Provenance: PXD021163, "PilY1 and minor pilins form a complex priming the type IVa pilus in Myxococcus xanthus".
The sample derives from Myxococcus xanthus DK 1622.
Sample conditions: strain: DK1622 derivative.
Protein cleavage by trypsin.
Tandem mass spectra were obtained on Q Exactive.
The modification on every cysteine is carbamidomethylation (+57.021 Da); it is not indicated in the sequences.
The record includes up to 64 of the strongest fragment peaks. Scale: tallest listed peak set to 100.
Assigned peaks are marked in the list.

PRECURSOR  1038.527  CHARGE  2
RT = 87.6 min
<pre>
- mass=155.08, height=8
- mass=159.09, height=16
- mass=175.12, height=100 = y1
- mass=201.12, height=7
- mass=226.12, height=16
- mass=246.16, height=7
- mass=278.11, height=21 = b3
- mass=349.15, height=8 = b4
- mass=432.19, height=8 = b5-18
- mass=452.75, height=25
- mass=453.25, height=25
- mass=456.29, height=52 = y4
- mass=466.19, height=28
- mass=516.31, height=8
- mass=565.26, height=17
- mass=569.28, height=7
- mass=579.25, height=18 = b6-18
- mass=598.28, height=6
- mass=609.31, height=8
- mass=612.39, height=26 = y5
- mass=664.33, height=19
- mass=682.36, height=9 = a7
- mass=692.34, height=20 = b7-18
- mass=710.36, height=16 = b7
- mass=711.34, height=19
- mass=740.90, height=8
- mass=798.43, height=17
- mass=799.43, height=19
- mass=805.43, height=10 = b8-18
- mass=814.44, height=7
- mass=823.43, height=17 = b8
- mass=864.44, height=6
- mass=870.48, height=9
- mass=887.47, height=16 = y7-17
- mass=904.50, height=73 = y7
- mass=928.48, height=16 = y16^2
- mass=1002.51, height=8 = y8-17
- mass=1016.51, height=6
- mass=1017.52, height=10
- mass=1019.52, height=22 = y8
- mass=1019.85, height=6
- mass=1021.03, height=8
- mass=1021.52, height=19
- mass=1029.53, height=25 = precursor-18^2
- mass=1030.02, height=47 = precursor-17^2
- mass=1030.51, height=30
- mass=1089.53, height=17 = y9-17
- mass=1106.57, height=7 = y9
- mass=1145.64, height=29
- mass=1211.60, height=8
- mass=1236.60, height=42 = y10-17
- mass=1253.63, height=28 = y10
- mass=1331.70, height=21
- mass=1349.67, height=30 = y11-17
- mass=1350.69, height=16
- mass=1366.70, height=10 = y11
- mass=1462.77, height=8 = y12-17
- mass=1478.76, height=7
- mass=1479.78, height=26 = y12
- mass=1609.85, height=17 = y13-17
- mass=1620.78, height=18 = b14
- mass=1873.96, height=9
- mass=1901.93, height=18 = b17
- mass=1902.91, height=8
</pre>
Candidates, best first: {"GYGATFLIFSDYERPAIR": 0.99}
Formula: C97H142N24O27
Intensity explained: 61%
Backbone bonds with an ion: 12 of 17
Source protein: Transketolase (tkt, Q1CVV7)
Location: 444-461
Species: Myxococcus xanthus
Observed mass: 2075.039 Da